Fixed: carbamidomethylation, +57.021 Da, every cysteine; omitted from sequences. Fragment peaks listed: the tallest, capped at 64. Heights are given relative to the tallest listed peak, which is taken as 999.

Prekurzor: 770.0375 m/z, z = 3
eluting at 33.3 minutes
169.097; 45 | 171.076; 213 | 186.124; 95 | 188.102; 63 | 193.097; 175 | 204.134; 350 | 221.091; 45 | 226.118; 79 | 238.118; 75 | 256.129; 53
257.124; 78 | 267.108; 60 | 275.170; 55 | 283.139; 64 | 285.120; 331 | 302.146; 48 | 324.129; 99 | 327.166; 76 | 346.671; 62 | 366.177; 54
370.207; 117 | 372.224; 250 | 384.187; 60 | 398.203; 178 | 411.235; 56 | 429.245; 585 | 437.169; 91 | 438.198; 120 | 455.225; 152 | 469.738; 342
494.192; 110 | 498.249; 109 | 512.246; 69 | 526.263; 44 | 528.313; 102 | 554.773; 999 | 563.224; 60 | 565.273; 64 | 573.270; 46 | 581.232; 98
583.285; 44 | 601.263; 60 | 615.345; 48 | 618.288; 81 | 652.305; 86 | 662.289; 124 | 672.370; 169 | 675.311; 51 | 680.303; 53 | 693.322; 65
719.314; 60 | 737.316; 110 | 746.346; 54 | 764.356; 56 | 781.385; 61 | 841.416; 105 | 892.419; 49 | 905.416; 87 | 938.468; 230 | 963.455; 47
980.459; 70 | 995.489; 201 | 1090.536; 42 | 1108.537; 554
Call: no reliable match

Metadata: The material is from Rattus rattus. Sample details: material: limb bone; extract: acid-insoluble guanidine hydrochloride extract. Protein digestion was performed with trypsin. Note that the instrument was Q Exactive HF.